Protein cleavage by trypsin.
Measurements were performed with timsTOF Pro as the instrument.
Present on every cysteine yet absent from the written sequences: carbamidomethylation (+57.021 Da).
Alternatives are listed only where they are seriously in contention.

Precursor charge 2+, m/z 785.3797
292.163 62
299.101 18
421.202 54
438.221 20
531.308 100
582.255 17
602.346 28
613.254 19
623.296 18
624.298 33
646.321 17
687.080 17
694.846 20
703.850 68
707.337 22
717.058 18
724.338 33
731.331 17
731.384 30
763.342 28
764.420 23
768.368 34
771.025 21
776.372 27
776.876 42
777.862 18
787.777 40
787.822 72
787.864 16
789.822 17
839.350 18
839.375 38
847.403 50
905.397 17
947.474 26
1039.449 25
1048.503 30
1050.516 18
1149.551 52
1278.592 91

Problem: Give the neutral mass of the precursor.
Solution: Computed: 1568.745 Da. Method: (m/z − 1.00728) × 2.

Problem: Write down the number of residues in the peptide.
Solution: It has 14 residues.

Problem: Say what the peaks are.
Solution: {"y5": 531.308, "y6 +A": 602.346, "y7 +E": 731.384, "y10 +TTD": 1048.503, "y11 +T": 1149.551, "y12 +E": 1278.592, "y13++ +K": 703.850, "b2 +YK": 292.163, "b3 +E": 421.202, "b5 +TT": 623.296, "b6 +T": 724.338, "b7 +D": 839.375, "b9 +EA": 1039.449, "y13-H2O++": 694.846, "precursor-H2O++": 776.372, "precursor-H2O++ iso1": 776.876}

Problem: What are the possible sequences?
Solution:
1) YKETTTDEAPSSIK [almost certain, 99%]

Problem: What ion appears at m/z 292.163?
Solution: Ion b2 is the peak at m/z 292.163: the first 2 residues (YK), charge 1+.